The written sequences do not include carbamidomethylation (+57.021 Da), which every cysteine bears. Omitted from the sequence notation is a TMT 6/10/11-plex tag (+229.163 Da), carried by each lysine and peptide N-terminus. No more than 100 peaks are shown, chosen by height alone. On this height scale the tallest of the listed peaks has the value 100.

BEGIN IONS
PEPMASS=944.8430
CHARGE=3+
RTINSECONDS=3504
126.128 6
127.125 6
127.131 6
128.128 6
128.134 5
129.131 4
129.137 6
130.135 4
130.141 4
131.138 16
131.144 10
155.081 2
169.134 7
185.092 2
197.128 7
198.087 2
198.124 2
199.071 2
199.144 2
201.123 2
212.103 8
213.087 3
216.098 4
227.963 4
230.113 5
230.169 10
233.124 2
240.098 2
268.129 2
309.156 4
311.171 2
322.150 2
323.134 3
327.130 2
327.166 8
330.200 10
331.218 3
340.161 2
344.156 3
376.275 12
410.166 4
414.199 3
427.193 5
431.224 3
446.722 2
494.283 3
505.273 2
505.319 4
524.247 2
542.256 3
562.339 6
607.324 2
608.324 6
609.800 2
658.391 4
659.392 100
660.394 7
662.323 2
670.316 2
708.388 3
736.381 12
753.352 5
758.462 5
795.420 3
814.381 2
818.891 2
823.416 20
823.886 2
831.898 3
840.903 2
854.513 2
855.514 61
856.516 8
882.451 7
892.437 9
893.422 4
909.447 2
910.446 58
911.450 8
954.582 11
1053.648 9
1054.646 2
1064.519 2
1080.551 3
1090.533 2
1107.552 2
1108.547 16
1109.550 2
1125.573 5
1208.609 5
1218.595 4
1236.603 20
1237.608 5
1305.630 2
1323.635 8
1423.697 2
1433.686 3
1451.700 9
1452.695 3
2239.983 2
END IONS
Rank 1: TYNQSSPTQSQQTVVVPVPGEK - very strong, 99%
Formula: C118[13C]8H204N30[15N]2O41
Backbone bonds with an ion: 18 of 21
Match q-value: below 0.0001
Protein match: Pericardine (prc, Q9U617)
Protein positions: 1568-1589
Taxon: Drosophila melanogaster
Precursor neutral mass: 2831.507 Da
Residues the ladder does not order: P7-T8, Q12-V14
Interpreted peaks: 126.128 -> reporter ion; 127.125 -> reporter ion; 127.131 -> reporter ion; 128.128 -> reporter ion; 128.134 -> reporter ion; 129.131 -> reporter ion; 129.137 -> reporter ion; 130.135 -> reporter ion; 130.141 -> reporter ion; 131.138 -> reporter ion; 131.144 -> reporter ion; 155.081 -> internal-PG; 169.134 -> internal-VP-CO; 185.092 -> internal-SP; 197.128 -> internal-VP; 198.087 -> internal-QS-H2O; 199.144 -> internal-VV; 201.123 -> internal-TV; 212.103 -> internal-TQ-H2O; 216.098 -> internal-QS; 230.113 -> internal-TQ; 230.169 -> whole tag; 309.156 -> internal-PTQ-H2O; 327.166 -> internal-PTQ; 330.200 -> y4^2+; 331.218 -> b1; 344.156 -> internal-QSQ; 376.275 -> y1; 414.199 -> internal-SPTQ; 494.283 -> b2; 505.319 -> y2; 542.256 -> internal-PTQSQ; 562.339 -> y3; 608.324 -> b3; 659.392 -> y4; 660.394 -> y4 M+1; 670.316 -> internal-PTQSQQ; 708.388 -> a4; 736.381 -> b4; 758.462 -> y5; 795.420 -> a5; 823.416 -> b5; 855.514 -> y6; 856.516 -> y6 M+1; 882.451 -> a6; 892.437 -> b6-H2O; 893.422 -> b6-NH3; 910.446 -> b6; 911.450 -> b6 M+1; 954.582 -> y7; 1053.648 -> y8; 1054.646 -> y8 M+1; 1080.551 -> a8; 1090.533 -> b8-H2O; 1108.547 -> b8; 1109.550 -> b8 M+1; 1208.609 -> a9; 1218.595 -> b9-H2O; 1236.603 -> b9; 1237.608 -> b9 M+1; 1305.630 -> b10-H2O; 1323.635 -> b10; 1423.697 -> a11; 1433.686 -> b11-H2O; 1451.700 -> b11; 1452.695 -> b11 M+1

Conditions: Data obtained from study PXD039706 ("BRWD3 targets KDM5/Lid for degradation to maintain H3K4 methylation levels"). Species of origin: Drosophila melanogaster. Sample conditions: material: embryos; time: 18-24 h after egg laying; extract: anti-HA immunoprecipitation; mixed conditions: BRWD3-HA IP and Oregon-R control IP, 3 replicates each. The peptides come from proteins digested with trypsin. Instrument = Orbitrap Fusion; fragmentation = HCD.